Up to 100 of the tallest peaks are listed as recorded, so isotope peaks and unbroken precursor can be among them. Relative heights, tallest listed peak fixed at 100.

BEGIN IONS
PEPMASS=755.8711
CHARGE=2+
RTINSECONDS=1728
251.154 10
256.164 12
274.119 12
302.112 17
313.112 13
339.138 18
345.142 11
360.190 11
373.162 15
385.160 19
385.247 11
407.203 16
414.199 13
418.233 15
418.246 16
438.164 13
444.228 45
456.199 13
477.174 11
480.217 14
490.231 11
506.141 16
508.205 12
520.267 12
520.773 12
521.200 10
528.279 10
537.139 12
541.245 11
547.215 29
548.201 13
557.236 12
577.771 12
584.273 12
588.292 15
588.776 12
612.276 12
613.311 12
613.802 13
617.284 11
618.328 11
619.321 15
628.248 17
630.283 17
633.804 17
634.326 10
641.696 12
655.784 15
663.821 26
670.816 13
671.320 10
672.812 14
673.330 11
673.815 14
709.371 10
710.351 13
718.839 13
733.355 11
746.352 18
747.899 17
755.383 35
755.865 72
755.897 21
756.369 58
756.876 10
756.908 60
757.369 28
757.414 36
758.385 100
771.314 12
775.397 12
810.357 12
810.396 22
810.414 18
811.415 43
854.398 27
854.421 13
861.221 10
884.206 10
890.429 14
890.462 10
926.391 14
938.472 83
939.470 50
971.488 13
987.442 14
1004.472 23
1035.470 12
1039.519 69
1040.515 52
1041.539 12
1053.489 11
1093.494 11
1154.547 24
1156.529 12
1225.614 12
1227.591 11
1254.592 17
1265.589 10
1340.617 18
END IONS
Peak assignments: 418.246 -> y(3); 709.371 -> y(5); 810.414 -> y(6); 938.472 -> y(8); 1039.519 -> y(9); 520.267 -> y(9)++; 1225.614 -> y(10); 613.311 -> y(10)++; 1340.617 -> y(11); 670.816 -> y(11)++; 630.283 -> b(6); 1093.494 -> b(10); 528.279 -> y(4)-H2O; 612.276 -> b(6)-H2O; 755.865 -> prec++; 508.205 -> internal TYQD; 520.773 -> y(9)++ M+1; 671.320 -> y(11)++ M+1; 756.369 -> prec++ M+1; 756.876 -> prec++ M+2; 939.470 -> y(8) M+1; 1040.515 -> y(9) M+1
Leading candidate: VADWTGATYQDKR
Probability correct: 99%
Calculated mass: 1509.7212 Da; Share of listed intensity explained: 30%; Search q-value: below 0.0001; Taxon: Homo sapiens; Observed mass: 1509.728 Da; Order taken from the database: V1-A2, Y9-Q10, D11-R13

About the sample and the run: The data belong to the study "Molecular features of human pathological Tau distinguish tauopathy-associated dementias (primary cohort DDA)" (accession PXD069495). Organism(s): Homo sapiens. Experimental condition: material: cerebral cortex; clinical group: Alzheimer disease; extract: sarkosyl-insoluble fraction. Digestion: trypsin. Instrument: timsTOF Pro.